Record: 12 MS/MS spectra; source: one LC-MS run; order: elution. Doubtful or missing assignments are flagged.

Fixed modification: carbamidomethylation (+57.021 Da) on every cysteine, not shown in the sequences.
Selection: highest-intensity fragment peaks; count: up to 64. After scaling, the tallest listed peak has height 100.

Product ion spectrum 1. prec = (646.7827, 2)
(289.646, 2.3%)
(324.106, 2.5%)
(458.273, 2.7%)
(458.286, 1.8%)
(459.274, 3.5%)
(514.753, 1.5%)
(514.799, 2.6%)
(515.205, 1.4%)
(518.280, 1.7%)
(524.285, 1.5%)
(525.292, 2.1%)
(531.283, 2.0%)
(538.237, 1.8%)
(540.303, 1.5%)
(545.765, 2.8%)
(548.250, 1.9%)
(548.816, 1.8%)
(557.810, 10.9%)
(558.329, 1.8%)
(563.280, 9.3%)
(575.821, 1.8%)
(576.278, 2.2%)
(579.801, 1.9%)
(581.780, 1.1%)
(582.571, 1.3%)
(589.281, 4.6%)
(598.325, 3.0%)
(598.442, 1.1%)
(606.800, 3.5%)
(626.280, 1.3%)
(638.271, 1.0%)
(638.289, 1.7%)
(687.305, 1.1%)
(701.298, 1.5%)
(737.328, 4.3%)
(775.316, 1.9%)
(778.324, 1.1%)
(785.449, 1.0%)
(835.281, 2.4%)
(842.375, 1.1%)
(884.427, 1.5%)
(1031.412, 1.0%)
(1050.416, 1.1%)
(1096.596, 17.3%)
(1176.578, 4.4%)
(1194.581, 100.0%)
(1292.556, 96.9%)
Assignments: b2+ (324.106) | y4+ (458.273) | y9++ (563.280) | prec-NH3++ (638.271) | b6+ (835.281) | b8+ (1031.412) | prec+ (1292.556)
What it could be:
- S[Phospho]RSRTS[Phospho]PVSR | 65%
- S[Phospho]RS[Phospho]RTSPVSR | 15%
- S[Phospho]RSRT[Phospho]SPVSR | 5%
These differ only in where the modification sits.
Source protein: Serine/arginine repetitive matrix protein 2 (SRRM2, Q9UQ35) | Position in protein: 1888-1897

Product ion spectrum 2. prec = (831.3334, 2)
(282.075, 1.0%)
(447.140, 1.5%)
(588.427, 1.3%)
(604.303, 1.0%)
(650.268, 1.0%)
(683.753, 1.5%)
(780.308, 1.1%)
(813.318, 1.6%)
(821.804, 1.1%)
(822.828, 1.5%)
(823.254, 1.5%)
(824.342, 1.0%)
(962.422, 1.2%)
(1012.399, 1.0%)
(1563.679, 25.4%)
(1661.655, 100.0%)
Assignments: y6+ (650.268) | prec-NH3++ (822.828) | b8+ (1012.399) | prec+ (1661.655)
What it could be:
- SERTES[Phospho]LEGDDESK | 25%
- S[Phospho]ERTESLEGDDESK | 25%
- SERT[Phospho]ESLEGDDESK | 10%
These differ only in where the modification sits.

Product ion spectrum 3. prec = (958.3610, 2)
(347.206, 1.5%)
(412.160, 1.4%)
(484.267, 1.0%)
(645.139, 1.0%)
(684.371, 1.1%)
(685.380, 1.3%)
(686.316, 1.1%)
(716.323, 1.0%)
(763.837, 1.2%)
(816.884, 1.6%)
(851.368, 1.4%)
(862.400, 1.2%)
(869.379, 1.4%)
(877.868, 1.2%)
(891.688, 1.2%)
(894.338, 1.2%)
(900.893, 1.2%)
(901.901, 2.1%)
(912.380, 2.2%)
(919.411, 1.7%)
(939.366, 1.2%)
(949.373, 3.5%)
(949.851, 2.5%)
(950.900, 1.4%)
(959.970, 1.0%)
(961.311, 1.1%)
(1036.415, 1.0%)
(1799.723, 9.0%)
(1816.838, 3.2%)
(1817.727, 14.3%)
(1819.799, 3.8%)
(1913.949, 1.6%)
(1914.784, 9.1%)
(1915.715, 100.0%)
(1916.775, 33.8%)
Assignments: y3+ (347.206) | y4+ (484.267) | y15++ (894.338) | prec-H2O++ (949.373) | prec-NH3++ (949.851) | prec+ (1915.715)
What it could be:
- AGY[Phospho]STDESSSS[Phospho]SLHATR | 20%
- AGYS[Phospho]TDESSSS[Phospho]SLHATR | 10%
- AGYSTDESS[Phospho]SS[Phospho]SLHATR | 5%
- AGYSTDESSS[Phospho]S[Phospho]SLHATR | 5%
These differ only in where the modification sits.

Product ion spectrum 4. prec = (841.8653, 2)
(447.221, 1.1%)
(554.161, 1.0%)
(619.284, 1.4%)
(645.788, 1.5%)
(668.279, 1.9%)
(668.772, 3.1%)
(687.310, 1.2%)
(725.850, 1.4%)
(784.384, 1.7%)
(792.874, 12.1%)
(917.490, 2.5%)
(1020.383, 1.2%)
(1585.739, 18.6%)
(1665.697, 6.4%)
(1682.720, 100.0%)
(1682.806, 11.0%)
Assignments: y5+ (554.161) | y12-H3PO4++ (619.284) | y12++ (668.279) | prec-H3PO4++ (792.874) | b8+ (917.490) | prec+ (1682.720)
What it could be:
- YLATSQPRPDSSGS[Phospho]H | 25%
- YLATSQPRPDS[Phospho]SGSH | 20%
- YLATSQPRPDSS[Phospho]GSH | 15%
These differ only in where the modification sits.

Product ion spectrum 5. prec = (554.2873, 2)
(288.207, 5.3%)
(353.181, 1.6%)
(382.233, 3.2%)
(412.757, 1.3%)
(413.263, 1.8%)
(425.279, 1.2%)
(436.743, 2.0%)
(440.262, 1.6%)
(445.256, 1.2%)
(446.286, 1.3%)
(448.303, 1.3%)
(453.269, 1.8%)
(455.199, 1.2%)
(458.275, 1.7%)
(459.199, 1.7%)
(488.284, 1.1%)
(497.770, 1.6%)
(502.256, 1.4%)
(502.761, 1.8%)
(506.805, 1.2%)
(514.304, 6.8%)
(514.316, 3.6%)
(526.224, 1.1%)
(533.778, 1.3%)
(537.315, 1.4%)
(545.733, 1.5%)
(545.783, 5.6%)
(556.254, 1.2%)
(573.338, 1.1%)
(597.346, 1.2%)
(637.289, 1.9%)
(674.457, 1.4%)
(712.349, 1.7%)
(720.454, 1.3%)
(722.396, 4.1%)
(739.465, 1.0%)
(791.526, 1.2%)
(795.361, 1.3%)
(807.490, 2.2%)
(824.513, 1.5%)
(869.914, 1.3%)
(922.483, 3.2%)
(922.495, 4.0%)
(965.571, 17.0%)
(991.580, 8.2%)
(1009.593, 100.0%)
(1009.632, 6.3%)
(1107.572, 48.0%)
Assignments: y2+ (288.207) | y7-H3PO4++ (412.757) | y3+ (455.199) | y4-H3PO4+ (458.275) | prec-NH3++ (545.783) | y4+ (556.254) | y5+ (712.349) | b7-H3PO4+ (722.396) | y7-H3PO4+ (824.513) | y7+ (922.483) | prec+ (1107.572)
What it could be:
- NAPLRTS[Phospho]IR | 85%
Modified residues: phosphorylation on S7 | Source protein: Protein TANC1 (TANC1, Q9C0D5) | Position in protein: 333-341 | Residues the ladder does not order: N1-A2, P3-L4, I8-R9

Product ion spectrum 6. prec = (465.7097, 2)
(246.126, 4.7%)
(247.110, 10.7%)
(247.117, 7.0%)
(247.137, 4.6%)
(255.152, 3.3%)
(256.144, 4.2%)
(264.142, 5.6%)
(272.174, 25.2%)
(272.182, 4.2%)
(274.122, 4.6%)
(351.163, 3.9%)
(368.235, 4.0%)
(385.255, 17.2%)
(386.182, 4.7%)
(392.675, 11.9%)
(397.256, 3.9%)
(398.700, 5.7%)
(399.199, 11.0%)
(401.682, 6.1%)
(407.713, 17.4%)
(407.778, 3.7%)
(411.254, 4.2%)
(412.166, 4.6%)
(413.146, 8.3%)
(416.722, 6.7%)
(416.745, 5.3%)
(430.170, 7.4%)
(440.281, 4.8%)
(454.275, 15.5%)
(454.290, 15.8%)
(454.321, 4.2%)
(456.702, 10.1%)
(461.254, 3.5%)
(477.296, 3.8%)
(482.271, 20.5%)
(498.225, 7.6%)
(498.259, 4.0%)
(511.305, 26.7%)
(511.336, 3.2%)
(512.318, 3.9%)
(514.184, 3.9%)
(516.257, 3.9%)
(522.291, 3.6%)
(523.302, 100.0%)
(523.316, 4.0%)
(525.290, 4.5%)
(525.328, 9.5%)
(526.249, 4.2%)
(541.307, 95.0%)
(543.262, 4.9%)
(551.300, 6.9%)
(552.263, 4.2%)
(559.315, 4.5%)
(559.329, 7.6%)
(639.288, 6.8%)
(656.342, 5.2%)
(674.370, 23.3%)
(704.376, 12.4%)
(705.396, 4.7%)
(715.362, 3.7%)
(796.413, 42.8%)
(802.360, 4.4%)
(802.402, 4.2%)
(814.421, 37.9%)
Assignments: y2-NH3+ (255.152) | y2+ (272.174) | b2-H2O+ (274.122) | a3+ (351.163) | y3-NH3+ (368.235) | y3+ (385.255) | y6-H2O++ (392.675) | y6++ (401.682) | prec-H3PO4++ (416.722) | y4-H3PO4+ (454.275) | prec-H2O++ (456.702) | y5-H3PO4+ (541.307) | y4+ (552.263) | y5+ (639.288) | y6-H3PO4+ (704.376) | y6+ (802.360)
What it could be:
- QYSS[Phospho]LPR | 98%
Modified residues: phosphorylation on S4 | Source protein: Partitioning defective 3 homolog (PARD3, Q8TEW0) | Position in protein: 1220-1226 | Residues the ladder does not order: P6-R7

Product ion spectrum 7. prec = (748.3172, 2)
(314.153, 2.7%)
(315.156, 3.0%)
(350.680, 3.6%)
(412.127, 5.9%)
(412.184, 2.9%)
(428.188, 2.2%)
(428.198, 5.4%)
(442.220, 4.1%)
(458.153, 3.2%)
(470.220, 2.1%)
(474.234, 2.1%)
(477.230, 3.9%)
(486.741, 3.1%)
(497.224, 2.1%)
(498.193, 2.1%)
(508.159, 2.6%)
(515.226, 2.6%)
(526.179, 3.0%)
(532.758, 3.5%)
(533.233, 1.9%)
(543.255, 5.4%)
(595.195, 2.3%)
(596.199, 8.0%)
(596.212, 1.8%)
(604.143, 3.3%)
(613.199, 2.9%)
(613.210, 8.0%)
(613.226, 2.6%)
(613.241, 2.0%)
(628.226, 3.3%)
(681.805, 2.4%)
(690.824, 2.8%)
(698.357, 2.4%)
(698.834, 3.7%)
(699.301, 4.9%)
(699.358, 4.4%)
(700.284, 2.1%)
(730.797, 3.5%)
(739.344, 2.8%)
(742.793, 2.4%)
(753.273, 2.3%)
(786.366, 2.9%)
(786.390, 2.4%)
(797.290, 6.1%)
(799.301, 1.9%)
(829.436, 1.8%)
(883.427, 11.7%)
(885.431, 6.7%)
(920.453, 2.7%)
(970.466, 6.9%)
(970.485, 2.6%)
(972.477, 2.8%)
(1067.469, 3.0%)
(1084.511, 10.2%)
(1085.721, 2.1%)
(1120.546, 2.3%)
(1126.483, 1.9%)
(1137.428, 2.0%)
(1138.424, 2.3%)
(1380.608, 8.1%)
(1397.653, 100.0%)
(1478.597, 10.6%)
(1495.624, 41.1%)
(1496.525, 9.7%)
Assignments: b3-H3PO4+ (314.153) | b3+ (412.127) | b4-H3PO4+ (428.198) | y8++ (442.220) | y4+ (474.234) | b4-H2O+ (508.159) | b5-H3PO4+ (515.226) | b4+ (526.179) | internal PFNSP (543.255) | b5-H2O+ (595.195) | b5+ (613.199) | b7-H3PO4+ (699.301) | y7+ (786.366) | b7+ (797.290) | y8+ (883.427) | y9+ (970.466) | y10-NH3+ (1067.469) | y10+ (1084.511) | b11-H3PO4+ (1126.483) | b10+ (1137.428) | b10+ iso1 (1138.424) | prec+ (1495.624)
What it could be:
- S[Phospho]PFNSPSPQDSPR | 99%
Modified residues: phosphorylation on S1 | Source protein: Nuclear factor 1 C-type (NFIC, P08651) | Position in protein: 333-345 | Residues the ladder does not order: S1-F3, P8-Q9, S11-R13

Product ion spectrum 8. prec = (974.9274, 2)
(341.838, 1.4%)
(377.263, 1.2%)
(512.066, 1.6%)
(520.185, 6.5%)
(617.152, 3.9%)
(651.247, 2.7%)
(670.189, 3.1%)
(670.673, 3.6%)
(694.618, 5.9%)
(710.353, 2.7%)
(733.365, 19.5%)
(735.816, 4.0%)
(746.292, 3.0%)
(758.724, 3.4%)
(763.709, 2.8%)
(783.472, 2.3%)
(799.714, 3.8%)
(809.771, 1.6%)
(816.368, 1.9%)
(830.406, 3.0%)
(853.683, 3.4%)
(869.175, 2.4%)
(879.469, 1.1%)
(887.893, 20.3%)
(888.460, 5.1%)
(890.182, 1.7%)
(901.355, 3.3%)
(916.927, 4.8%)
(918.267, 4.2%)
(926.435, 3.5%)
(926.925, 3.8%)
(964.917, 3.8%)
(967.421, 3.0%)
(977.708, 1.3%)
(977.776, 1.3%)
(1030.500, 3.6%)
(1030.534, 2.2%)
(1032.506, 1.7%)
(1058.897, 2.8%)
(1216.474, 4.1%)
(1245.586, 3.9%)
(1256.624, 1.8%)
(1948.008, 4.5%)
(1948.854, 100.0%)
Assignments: y6+ (733.365) | y16++ (887.893) | b9-H2O+ (901.355) | y9+ (1030.500) | b12+ (1216.474) | prec+ (1948.854)
What it could be:
- SSPPASS[Phospho]PQPEAPTSSWR | 45%
- SSPPAS[Phospho]SPQPEAPTSSWR | 10%
These differ only in where the modification sits.

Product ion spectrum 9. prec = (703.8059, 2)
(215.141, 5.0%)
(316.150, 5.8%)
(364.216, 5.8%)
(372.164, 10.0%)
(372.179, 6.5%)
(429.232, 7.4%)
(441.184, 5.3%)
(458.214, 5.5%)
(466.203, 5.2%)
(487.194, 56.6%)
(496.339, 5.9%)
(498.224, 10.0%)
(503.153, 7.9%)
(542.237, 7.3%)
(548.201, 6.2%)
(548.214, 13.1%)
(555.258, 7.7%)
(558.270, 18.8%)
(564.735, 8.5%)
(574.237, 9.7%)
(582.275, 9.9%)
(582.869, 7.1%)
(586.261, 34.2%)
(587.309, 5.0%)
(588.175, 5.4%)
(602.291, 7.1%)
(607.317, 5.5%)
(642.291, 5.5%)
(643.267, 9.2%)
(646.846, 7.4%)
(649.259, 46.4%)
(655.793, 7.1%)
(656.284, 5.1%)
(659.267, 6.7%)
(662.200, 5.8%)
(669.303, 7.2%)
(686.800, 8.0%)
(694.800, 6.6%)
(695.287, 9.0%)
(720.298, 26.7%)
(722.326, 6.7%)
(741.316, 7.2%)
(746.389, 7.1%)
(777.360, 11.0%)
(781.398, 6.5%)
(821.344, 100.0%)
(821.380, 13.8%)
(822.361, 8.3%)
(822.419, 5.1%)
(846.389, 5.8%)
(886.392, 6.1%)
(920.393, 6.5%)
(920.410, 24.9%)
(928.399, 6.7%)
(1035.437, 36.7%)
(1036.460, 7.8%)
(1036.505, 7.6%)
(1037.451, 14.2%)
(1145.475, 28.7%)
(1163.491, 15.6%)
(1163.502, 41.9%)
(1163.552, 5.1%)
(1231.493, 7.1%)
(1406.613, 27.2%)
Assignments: internal DVT (316.150) | b3+ (372.164) | b4+ (487.194) | internal TSAY[Phospho] (503.153) | y4+ (548.214) | a5+ (558.270) | b5+ (586.261) | y5+ (649.259) | b6-H2O+ (669.303) | prec-H2O++ (694.800) | prec-NH3++ (695.287) | y6+ (720.298) | b7-NH3+ (741.316) | y7+ (821.344) | y8+ (920.410) | y9+ (1035.437) | y10-H2O+ (1145.475) | y10+ (1163.502)
What it could be:
- GWQDVTATSAY[Phospho]K | 99%
Modified residues: phosphorylation on Y11 | Source protein: Tumor protein D52 (TPD52, P55327) | Position in protein: 126-137 | Residues the ladder does not order: G1-W2, S9-K12

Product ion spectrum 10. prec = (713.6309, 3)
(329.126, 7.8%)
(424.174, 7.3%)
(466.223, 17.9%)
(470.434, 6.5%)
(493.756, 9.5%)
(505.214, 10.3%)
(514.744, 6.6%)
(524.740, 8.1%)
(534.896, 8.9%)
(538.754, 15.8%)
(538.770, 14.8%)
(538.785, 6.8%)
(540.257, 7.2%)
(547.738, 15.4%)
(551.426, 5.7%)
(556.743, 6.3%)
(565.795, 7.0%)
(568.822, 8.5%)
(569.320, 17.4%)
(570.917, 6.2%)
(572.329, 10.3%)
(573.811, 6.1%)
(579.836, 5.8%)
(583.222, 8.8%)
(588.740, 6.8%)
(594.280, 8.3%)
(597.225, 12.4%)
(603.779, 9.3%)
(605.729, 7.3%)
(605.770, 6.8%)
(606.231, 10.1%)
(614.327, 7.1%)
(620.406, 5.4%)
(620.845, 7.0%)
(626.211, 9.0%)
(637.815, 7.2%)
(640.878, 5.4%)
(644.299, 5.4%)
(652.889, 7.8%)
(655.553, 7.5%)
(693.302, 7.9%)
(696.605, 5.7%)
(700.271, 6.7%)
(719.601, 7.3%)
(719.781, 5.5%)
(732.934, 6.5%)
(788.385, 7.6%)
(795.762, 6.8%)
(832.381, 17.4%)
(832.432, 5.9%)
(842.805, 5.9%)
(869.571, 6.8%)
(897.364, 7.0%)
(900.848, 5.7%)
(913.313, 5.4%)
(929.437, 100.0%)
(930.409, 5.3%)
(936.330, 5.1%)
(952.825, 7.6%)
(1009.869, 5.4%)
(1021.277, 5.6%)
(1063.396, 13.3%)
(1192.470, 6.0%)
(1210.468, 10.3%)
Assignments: y9++ (538.754) | b9-H3PO4++ (556.743) | y10-NH3++ (594.280) | b9-NH3++ (597.225) | b9++ (605.729) | b9++ iso1 (606.231) | y11-H2O++ (644.299) | y7+ (832.381) | y8+ (929.437) | b8+ (1063.396) | b9+ (1210.468)
What it could be:
- ERTS[Phospho]S[Phospho]LTQFPPSQSEER | 20%
- ERTS[Phospho]SLT[Phospho]QFPPSQSEER | 10%
- ERTSS[Phospho]LT[Phospho]QFPPSQSEER | 10%
- ERT[Phospho]SS[Phospho]LTQFPPSQSEER | 5%
These differ only in where the modification sits.

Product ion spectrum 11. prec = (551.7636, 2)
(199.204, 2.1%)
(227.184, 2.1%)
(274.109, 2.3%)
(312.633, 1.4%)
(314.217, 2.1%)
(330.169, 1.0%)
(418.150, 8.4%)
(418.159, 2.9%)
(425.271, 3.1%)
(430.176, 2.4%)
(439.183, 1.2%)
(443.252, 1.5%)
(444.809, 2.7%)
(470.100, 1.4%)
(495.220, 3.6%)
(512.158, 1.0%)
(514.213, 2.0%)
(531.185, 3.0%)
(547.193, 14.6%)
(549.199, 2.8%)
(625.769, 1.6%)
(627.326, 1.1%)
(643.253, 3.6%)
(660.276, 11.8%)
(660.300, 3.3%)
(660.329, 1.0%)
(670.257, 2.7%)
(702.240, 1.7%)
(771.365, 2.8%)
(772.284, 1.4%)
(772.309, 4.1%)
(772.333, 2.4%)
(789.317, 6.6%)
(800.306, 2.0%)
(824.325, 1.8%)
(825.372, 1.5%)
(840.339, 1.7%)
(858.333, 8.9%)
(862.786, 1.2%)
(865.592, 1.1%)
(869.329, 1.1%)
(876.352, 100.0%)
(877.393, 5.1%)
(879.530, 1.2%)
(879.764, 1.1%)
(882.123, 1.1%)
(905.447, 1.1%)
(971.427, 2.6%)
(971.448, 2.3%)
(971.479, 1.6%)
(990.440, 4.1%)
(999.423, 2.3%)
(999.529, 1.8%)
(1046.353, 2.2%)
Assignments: internal ISE (330.169) | y2+ (418.150) | b4+ (443.252) | y7++ (495.220) | y3+ (547.193) | y4-NH3+ (643.253) | y4+ (660.276) | y5-NH3+ (772.284) | y5+ (789.317) | y6-H2O+ (858.333) | y6+ (876.352) | y7-H2O+ (971.427)
What it could be:
- LISEIEY[Phospho]R | 99%
Modified residues: phosphorylation on Y7 | Source protein: Palladin (PALLD, Q8WX93) | Position in protein: 968-975 | Residues the ladder does not order: Y7-R8

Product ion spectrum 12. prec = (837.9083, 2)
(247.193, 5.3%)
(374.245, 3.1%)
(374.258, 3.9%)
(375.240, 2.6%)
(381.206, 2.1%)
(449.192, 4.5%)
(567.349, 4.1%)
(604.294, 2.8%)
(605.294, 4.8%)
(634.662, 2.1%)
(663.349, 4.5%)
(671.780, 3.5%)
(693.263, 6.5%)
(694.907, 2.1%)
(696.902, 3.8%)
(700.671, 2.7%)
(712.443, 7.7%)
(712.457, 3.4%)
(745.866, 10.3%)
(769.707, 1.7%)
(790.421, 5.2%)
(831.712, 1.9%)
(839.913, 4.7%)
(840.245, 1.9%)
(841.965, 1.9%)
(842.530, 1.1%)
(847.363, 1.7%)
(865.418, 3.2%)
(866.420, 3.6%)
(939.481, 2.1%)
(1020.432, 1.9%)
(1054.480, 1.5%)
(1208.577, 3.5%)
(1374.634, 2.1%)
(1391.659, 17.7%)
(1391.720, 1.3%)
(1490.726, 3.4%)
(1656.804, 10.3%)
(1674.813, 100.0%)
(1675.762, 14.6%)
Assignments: y3+ (374.245) | b4+ (381.206) | y11++ (604.294) | y6+ (712.443) | y14++ (745.866) | b10-H3PO4+ (865.418) | y13-NH3+ (1374.634) | y13+ (1391.659) | y14+ (1490.726) | prec+ (1674.813)
What it could be:
- SPVPSPGSSS[Phospho]PQLQVK | 60%
- SPVPSPGSS[Phospho]SPQLQVK | 15%
- SPVPSPGS[Phospho]SSPQLQVK | 10%
These differ only in where the modification sits.
Source protein: MICAL-like protein 1 (MICALL1, Q8N3F8) | Position in protein: 612-627

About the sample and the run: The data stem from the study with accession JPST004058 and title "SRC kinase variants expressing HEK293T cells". The sample was prepared from Homo sapiens. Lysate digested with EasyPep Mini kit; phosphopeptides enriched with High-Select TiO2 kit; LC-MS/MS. Sample conditions: strain: HEK293T; material: cell lysate; extract: TiO2 phosphopeptide enrichment. Protein digestion was performed with trypsin.